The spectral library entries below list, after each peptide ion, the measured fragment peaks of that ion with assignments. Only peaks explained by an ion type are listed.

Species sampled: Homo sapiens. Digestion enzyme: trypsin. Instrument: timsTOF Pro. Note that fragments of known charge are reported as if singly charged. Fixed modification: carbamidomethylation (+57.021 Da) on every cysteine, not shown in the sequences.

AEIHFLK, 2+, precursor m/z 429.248
223.154 3 internal-IH-CO
251.149 20 internal-IH
257.138 10 internal-HF-CO
260.194 7 y(2)
285.133 31 internal-HF
314.168 3 b(3)
398.218 52 internal-IHF
407.263 56 y(3)
423.235 13 a(4)
433.218 2 b(4)-H2O
451.229 38 b(4)
511.303 13 internal-IHFL
527.260 24 internal-EIHF
544.324 100 y(4)
570.301 19 a(5)
598.299 30 b(5)
657.409 77 y(5)
683.391 2 a(6)
711.381 8 b(6)
768.438 35 y(6)-H2O
786.449 42 y(6)
857.487 13 precursor
Probability correct: 99%